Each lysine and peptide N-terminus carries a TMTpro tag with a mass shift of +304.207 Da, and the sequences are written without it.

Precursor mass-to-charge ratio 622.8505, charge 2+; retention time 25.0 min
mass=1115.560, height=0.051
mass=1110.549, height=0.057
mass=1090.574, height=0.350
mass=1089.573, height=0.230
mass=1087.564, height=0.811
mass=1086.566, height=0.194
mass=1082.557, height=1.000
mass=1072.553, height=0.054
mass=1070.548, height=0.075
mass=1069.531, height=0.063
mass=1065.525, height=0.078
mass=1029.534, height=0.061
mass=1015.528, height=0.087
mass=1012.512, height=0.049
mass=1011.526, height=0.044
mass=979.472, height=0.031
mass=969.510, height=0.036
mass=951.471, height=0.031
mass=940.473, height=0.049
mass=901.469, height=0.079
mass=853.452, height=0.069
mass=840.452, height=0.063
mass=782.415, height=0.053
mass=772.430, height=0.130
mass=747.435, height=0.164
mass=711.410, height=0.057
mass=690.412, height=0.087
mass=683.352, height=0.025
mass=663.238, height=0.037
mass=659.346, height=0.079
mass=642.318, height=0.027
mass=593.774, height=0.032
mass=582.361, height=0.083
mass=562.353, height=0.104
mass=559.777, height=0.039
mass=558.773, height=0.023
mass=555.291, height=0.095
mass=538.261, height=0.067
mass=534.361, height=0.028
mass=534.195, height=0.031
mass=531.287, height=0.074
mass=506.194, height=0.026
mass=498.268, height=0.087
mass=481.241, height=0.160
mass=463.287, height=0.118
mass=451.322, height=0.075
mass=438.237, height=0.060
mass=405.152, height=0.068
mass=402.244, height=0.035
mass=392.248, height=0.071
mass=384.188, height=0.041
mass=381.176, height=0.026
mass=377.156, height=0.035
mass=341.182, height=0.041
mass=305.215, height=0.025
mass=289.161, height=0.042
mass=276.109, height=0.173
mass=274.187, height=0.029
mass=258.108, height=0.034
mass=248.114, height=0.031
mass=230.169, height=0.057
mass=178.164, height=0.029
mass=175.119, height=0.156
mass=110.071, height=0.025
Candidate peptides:
1) SAVQGPPER, 0.99
Formula: C47[13C]7H90N14[15N]2O17
Calculated mass: 1243.6845 Da
Error: +1.5 ppm
Bond coverage: 6 of 8
Precursor neutral mass: 1243.686 Da
Stretches of unproven order: P6-E8
Annotated peaks:
mz,ion
175.119,y1
305.215,tag ion
381.176,int(GPPE)
384.188,y3-17
392.248,b1
463.287,b2
481.241,y4-17
498.268,y4
534.361,a3
538.261,y5-17
555.291,y5
562.353,b3
683.352,y6
690.412,b4
747.435,b5
782.415,y7
853.452,y8

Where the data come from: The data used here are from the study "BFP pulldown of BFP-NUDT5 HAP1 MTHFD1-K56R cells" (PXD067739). The specimen is from Homo sapiens. Sample conditions: strain: HAP1; material: cells; genotype: MTHFD1 K56R; extract: BFP pulldown. The enzyme used for digestion was trypsin. Precursors were fragmented using HCD; instrument: Orbitrap Fusion Lumos.